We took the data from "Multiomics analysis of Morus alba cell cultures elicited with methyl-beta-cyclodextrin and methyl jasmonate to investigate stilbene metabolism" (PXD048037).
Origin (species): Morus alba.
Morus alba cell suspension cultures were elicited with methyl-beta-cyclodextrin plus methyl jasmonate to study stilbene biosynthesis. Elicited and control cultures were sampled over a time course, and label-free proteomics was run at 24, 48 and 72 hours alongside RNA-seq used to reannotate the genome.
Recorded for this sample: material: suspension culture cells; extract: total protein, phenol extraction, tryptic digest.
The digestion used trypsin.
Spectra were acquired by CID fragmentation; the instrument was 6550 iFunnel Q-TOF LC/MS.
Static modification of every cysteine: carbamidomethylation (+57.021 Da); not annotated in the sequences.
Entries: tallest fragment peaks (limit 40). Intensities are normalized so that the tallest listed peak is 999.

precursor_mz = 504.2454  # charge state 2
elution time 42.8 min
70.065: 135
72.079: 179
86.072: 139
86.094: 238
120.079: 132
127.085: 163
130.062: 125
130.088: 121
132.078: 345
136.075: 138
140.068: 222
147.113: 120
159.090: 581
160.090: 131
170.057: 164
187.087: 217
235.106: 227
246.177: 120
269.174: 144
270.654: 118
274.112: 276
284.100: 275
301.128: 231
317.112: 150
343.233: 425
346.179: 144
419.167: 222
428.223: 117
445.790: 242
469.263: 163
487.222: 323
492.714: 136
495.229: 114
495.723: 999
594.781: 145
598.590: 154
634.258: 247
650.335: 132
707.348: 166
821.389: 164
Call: WNGCFPVK
Estimated probability: 0.99
Modifications: only the fixed ones
Calculated monoisotopic mass: 1006.4695 Da
Error: +6.7 ppm
Matched intensity: 45%
Assigned peaks: y(1) at 147.113, y(2) at 246.177, y(3) at 343.233, y(5) at 650.335, y(6) at 707.348, y(7) at 821.389, b(2) at 301.128, y(1)-NH3 at 130.088, b(2)-NH3 at 284.100, parent-H2O 2+ at 495.229, parent-NH3 2+ at 495.723, imm(P) at 70.065, imm(V) at 72.079, imm(F) at 120.079, imm(W) at 159.090